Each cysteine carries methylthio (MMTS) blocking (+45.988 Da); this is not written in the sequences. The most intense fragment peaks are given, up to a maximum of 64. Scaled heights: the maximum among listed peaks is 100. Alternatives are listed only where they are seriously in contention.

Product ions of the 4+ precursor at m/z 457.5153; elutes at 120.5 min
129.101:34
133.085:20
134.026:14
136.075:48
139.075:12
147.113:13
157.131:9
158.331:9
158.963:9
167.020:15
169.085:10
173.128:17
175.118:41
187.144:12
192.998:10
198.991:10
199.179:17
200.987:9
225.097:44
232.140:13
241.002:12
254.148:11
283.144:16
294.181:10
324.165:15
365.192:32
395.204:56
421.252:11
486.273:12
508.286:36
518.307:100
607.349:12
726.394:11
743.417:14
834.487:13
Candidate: SHVALVINHLPQPFVR
Estimated confidence: firm, 99%
Modifications: none | Calculated monoisotopic mass: 1826.0315 Da | Error: +0.3 ppm | Explained intensity: 55% | Bond coverage: 11 of 15 | Protein match: Transcription factor PDR1 (PDR1, P12383) | Taxon: Saccharomyces cerevisiae | Precursor neutral mass: 1826.032 Da
Annotated peaks:
129.101:34 [unassigned]
133.085:20 [unassigned]
134.026:14 [unassigned]
136.075:48 [unassigned]
139.075:12 [unassigned]
147.113:13 [unassigned]
157.131:9 [unassigned]
158.331:9 [unassigned]
158.963:9 [unassigned]
167.020:15 [unassigned]
169.085:10 [unassigned]
173.128:17 [unassigned]
175.118:41 [y1]
187.144:12 [unassigned]
192.998:10 [unassigned]
198.991:10 [unassigned]
199.179:17 [unassigned]
200.987:9 [unassigned]
225.097:44 [b2]
232.140:13 [unassigned]
241.002:12 [unassigned]
254.148:11 [unassigned]
283.144:16 [unassigned]
294.181:10 [unassigned]
324.165:15 [b3]
365.192:32 [int. INH]
395.204:56 [b4]
421.252:11 [y3]
486.273:12 [b9++]
508.286:36 [b5]
518.307:100 [y4]
607.349:12 [b6]
726.394:11 [y6-NH3]
743.417:14 [y6]
834.487:13 [b8]

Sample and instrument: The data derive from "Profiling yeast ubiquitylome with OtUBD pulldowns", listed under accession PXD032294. Organism: Saccharomyces cerevisiae. The sample: material: whole cell lysate, affinity pulldown eluate; medium: YPD; time: mid-exponential phase. enzyme=trypsin. The peptides were measured on Q Exactive.